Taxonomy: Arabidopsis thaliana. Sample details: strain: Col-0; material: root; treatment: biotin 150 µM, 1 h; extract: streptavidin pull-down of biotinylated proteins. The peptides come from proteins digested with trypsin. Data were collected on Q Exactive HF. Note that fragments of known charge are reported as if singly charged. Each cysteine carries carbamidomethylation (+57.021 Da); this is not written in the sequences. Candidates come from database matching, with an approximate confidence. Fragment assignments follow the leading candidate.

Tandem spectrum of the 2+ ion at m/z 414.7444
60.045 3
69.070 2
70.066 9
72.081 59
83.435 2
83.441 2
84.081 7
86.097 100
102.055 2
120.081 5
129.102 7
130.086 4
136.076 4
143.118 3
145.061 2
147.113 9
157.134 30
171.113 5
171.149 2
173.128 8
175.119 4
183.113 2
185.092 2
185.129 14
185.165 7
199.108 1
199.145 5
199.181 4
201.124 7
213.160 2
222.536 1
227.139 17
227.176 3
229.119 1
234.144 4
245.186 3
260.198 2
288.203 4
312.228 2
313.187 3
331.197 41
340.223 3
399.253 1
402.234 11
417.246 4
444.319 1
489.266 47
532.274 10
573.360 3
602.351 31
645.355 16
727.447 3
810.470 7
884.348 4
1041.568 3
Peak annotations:
- 147.113: y1+ +K
- 234.144: y2+ +S
- 331.197: y3+ +P
- 402.234: y4+ +A
- 489.266: y5+ +S
- 602.351: y6+ +I
- 227.139: b2+ +[+27.9949]-VV
- 340.223: b3+ +I
- 129.102: y1-H2O+
- 130.086: y1-NH3+
- 313.187: y3-H2O+
- 199.145: a2+
- 312.228: a3+
- 173.128: IS-CO internal
- 183.113: IS-H2O internal
- 185.092: PS internal
- 185.165: VI-CO internal
- 201.124: IS internal
- 213.160: VI internal
- 60.045: imm S
- 70.066: imm P
- 72.081: imm V
- 84.081: imm K-NH3
- 86.097: imm L/I
Top hit: [+27.9949]-VVISAPSK
Confidence in the match: probable
PTMs: formylation on the N-terminus; Calculated mass: 827.4753 Da; Error: -1.2 ppm; Matched intensity: 72%; Cleavages seen: 6 of 7; Order not shown by the fragments: V1-V2